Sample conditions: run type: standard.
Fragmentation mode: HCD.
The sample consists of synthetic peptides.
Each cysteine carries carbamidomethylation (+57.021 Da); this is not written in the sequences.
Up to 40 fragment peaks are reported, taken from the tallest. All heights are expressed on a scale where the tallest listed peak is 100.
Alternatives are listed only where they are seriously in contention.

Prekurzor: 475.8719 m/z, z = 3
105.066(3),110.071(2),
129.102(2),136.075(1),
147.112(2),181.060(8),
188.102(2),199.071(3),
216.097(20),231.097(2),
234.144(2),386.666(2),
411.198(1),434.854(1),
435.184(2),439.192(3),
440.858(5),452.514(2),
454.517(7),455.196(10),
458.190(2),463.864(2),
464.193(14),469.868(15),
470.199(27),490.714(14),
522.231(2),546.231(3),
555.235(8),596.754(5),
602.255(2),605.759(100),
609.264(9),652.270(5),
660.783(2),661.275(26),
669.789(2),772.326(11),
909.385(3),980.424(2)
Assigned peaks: y1 +K (147.112), y2 +S (234.144), y4 +CQ (522.231), y5 +S (609.264), y6 +Y (772.326), y6(2+) (386.666), y7 +H (909.385), y7(2+) (455.196), y8 +A (980.424), y8(2+) (490.714), y9(2+) +E (555.235), y10(2+) +T (605.759), y11(2+) +Q (669.789), b2 +SQ (216.097), y1-H2O (129.102), y9-H2O(2+) (546.231), y10-H2O(2+) (596.754), y11-H2O(2+) (660.783), y11-NH3(2+) (661.275), b2-NH3 (199.071), a2 (188.102), p-H2O(3+) (469.868), p-NH3(3+) (470.199), int. TE (231.097), int. TEAH (439.192), H immonium (110.071), Y immonium (136.075)
Candidates:
1) SQTEAHYSCQSK [firm, 99%]
PTMs: only the fixed ones
Monoisotopic mass: 1424.5990 Da
Matched intensity: 84%
Measured neutral mass: 1424.594 Da